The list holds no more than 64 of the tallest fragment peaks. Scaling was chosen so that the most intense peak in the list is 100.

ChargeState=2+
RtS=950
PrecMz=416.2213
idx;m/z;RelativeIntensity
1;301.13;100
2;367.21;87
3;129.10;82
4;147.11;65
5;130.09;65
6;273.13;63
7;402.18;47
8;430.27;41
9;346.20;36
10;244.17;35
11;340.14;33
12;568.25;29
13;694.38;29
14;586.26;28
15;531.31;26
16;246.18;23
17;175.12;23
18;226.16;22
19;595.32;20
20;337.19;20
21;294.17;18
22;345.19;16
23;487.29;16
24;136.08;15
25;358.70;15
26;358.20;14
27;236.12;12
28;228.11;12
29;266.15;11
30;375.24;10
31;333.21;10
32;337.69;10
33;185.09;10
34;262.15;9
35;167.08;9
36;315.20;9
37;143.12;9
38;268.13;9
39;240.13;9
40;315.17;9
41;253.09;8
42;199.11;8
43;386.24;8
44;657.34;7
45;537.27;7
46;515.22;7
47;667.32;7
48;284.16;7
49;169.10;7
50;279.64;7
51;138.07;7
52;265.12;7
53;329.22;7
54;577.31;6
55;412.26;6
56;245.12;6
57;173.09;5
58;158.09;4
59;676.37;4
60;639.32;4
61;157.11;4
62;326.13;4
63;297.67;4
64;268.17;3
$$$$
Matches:
1. HYTPSVK (99%)
Molecular formula: C38H58N10O11
Calculated monoisotopic mass: 830.4287 Da
Error: -0.7 ppm
Share of listed intensity explained: 56%
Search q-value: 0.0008
Source protein: Cell adhesion molecule 2 (CADM2, Q8N3J6)
Protein's organism: Homo sapiens
Precursor neutral mass: 830.428 Da
Peak labels: 147.11: y1 | 246.18: y2 | 333.21: y3 | 430.27: y4 | 531.31: y5 | 694.38: y6 | 301.13: b2 | 402.18: b3 | 586.26: b5 | 129.10: y1-H2O | 130.09: y1-NH3 | 315.20: y3-H2O | 412.26: y4-H2O | 676.37: y6-H2O | 568.25: b5-H2O | 667.32: b6-H2O | 273.13: a2 | 167.08: int PS-H2O | 185.09: int PS | 199.11: int TP | 265.12: int YT | 266.15: int PSV-H2O | 284.16: int PSV | 136.08: imm(Y)

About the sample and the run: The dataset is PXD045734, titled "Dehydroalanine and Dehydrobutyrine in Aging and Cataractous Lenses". Sample species: Homo sapiens. Digestion enzyme: trypsin. MS/MS on Q Exactive, fragmentation by HCD.